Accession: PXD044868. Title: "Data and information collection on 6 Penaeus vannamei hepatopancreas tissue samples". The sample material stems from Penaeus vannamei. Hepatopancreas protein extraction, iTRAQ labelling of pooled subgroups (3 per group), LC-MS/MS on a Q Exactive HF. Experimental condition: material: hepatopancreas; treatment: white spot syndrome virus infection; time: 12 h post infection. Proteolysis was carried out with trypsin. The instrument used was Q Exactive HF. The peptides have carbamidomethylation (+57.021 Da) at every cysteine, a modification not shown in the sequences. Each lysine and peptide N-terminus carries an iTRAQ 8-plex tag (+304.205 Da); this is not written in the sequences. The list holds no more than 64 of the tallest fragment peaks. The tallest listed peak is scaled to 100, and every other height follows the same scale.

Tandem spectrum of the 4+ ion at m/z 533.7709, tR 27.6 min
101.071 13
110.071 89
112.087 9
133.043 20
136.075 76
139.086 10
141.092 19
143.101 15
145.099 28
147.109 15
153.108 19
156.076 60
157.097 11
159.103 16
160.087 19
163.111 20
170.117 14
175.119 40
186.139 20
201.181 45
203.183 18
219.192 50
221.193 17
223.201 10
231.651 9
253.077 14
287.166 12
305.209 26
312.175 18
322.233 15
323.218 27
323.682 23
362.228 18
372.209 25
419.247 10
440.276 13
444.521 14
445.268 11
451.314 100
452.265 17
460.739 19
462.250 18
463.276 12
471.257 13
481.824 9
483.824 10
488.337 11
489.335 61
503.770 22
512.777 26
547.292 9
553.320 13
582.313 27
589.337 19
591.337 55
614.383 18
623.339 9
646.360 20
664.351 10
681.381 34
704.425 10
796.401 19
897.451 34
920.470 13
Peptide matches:
* FHGPPTTCSNDYK, probability 99%
Modifications: only the fixed ones
Molecular formula: C80[13C]14H142N24[15N]2O28S
Theoretical neutral mass: 2131.0618 Da
Intensity explained: 32%
Observed mass: 2131.054 Da
Order not shown by the fragments: F1-H2, P5-T6, T7-D11
Annotated peaks: 451.314: y1; 614.383: y2; 589.337: b2; 646.360: b3; 323.682: b3++; 372.209: b4++; 471.257: b6++; 462.250: b6-H2O++; 512.777: b7-H2O++; 110.071: H immonium; 133.043: C(cam) immonium; 136.075: Y immonium; 305.209: intact tag